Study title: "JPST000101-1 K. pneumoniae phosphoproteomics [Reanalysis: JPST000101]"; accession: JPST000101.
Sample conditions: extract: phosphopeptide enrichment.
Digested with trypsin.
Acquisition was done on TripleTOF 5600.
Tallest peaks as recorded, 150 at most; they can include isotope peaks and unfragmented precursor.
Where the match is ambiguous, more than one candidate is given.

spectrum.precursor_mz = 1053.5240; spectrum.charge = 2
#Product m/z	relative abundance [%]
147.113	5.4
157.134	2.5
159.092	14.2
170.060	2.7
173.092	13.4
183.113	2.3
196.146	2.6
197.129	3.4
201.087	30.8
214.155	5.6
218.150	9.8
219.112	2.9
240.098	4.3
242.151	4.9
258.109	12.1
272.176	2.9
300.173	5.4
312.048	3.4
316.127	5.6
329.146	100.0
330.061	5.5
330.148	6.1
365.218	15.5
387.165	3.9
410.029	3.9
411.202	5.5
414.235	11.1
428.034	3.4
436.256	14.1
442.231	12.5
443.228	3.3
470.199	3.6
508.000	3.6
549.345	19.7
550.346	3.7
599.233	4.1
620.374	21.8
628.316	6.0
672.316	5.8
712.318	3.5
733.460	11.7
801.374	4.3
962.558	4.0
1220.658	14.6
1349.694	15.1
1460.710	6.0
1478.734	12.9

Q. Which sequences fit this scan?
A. AEQIWEEGSDEVLALAFAK
Match probability: 99%

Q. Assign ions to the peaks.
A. 329.15 (b3), 201.09 (b2), 620.37 (y6), 549.35 (y5), 365.22 (y3), 1349.69 (y13), 1220.66 (y12), 159.09 (immonium W), 436.26 (y4), 173.09 (a2), 1478.73 (y14), 442.23 (b4), 258.11 (int. EQ), 733.46 (y7), 414.24 (a4), 218.15 (y2), 330.15 (b3 isotope), 214.16 (int. QI-CO), 316.13 (int. WE), 147.11 (y1), 300.17 (int. IW), 242.15 (int. QI), 240.10 (int. EQ-H2O), 550.35 (y5 isotope), 219.11 (int. AF), 272.18 (int. IW-CO)

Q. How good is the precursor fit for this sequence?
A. The computed m/z is 1053.5231; the error is therefore +0.8 ppm.